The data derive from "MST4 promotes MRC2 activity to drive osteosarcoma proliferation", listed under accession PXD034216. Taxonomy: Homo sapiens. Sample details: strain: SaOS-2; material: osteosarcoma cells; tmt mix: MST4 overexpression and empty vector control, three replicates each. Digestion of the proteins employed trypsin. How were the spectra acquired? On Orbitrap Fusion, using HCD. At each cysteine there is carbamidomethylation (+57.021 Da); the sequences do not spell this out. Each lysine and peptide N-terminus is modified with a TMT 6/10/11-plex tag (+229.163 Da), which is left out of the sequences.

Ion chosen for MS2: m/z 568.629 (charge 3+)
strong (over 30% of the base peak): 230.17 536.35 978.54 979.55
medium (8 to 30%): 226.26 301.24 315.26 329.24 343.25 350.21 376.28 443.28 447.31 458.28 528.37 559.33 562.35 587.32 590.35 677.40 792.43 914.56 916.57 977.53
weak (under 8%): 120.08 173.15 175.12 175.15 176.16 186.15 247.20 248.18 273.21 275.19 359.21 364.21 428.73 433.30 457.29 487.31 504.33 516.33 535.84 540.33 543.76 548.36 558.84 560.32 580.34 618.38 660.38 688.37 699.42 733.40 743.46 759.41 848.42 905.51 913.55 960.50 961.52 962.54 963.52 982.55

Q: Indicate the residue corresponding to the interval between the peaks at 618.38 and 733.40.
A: The gap comes to 115.02. The residue that fits is aspartate (D), residue mass 115.03.

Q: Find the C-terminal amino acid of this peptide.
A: Residue: lysine (K).

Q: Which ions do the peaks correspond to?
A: [(376.28, "y1 +K"), (504.33, "y2 +Q"), (618.38, "y3 +N"), (733.40, "y4 +D"), (848.42, "y5 +D"), (329.24, "b1 +V"), (443.28, "b2 +N"), (590.35, "b3 +F"), (364.21, "b4++ +H"), (428.73, "b5++ +E"), (543.76, "b7++ +DD"), (487.31, "y2-NH3"), (301.24, "a1"), (562.35, "a3"), (120.08, "imm(F)"), (230.17, "tag ion")]

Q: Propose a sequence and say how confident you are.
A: VNFHEDDNQK, probability 99%

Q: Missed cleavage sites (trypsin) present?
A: No.

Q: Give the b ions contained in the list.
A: b1, b2, b3, b4, b5 and b7.